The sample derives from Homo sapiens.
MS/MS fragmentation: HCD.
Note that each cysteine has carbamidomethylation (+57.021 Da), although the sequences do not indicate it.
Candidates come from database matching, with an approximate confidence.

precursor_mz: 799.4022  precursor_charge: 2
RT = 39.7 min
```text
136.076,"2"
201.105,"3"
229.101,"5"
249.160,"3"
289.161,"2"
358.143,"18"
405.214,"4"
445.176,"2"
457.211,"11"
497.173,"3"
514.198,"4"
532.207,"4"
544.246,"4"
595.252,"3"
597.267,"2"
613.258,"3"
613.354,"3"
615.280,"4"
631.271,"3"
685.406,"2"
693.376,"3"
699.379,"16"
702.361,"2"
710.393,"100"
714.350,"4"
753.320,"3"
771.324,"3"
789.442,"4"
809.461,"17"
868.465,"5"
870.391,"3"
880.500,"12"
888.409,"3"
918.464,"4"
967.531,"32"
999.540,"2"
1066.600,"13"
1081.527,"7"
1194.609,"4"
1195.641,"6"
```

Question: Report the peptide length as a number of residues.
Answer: It contains 16 residues.

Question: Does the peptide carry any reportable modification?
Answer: No modification to report.

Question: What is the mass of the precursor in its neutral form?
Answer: 1596.790 Da, from (m/z − 1.00728) × 2.

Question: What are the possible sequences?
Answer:
* SSPMEVSAVPPQVGGR [99%]

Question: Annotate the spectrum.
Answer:
mz,ion
201.105,internal-PM-CO
229.101,internal-PM
289.161,y3
358.143,internal-PME
445.176,internal-SPME
457.211,internal-PMEV
514.198,b5-H2O
532.207,b5
544.246,internal-PMEVS
615.280,internal-PMEVSA
631.271,b6
710.393,y7
809.461,y8
880.500,y9
888.409,b9
967.531,y10
1066.600,y11
1195.641,y12

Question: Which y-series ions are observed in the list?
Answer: y3, y7, y8, y9, y10, y11 and y12.

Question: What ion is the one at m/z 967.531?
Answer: The peak at m/z 967.531 is y10: the last 10 residues (SAVPPQVGGR), charge 1+.

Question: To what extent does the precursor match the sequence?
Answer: The mass error is -2.0 ppm, as the calculated m/z is 799.4038.